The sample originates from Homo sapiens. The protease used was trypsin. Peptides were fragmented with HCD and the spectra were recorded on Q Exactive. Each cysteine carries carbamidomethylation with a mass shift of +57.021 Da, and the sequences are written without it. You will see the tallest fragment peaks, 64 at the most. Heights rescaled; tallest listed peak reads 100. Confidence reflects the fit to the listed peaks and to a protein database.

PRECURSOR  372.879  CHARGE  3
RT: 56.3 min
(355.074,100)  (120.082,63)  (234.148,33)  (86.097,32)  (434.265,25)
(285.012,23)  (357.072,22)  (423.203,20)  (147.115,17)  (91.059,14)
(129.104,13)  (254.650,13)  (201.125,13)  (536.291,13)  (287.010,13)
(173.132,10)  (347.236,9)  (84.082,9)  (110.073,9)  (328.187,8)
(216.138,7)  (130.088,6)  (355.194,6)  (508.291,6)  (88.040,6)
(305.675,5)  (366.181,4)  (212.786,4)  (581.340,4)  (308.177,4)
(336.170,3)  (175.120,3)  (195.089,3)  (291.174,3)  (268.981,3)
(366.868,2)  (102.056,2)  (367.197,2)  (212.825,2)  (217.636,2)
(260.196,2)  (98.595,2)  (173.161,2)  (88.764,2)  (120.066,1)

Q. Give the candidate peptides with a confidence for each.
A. DIHGLFSLSK, probability 0.99

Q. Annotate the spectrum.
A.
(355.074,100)[n/a]  (120.082,63)[imm F]  (234.148,33)[y2]  (86.097,32)[imm L/I]  (434.265,25)[y4]
(285.012,23)[n/a]  (357.072,22)[n/a]  (423.203,20)[b4]  (147.115,17)[y1]  (91.059,14)[n/a]
(129.104,13)[y1-H2O]  (254.650,13)[n/a]  (201.125,13)[a2]  (536.291,13)[b5]  (287.010,13)[n/a]
(173.132,10)[n/a]  (347.236,9)[y3]  (84.082,9)[imm K-NH3]  (110.073,9)[imm H]  (328.187,8)[n/a]
(216.138,7)[y2-H2O]  (130.088,6)[y1-NH3]  (355.194,6)[n/a]  (508.291,6)[a5]  (88.040,6)[a1]
(305.675,5)[n/a]  (366.181,4)[b3]  (212.786,4)[n/a]  (581.340,4)[y5]  (308.177,4)[IHG internal]
(336.170,3)[n/a]  (175.120,3)[n/a]  (195.089,3)[HG internal]  (291.174,3)[y5++]  (268.981,3)[n/a]
(366.868,2)[parent-H2O+++]  (102.056,2)[n/a]  (367.197,2)[parent-NH3+++]  (212.825,2)[n/a]  (217.636,2)[y4++]
(260.196,2)[n/a]  (98.595,2)[n/a]  (173.161,2)[n/a]  (88.764,2)[n/a]  (120.066,1)[n/a]

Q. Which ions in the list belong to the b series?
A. b3, b4 and b5.

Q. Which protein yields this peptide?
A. Eukaryotic translation initiation factor 3 subunit A (EIF3A, Q14152), residues 255 to 264.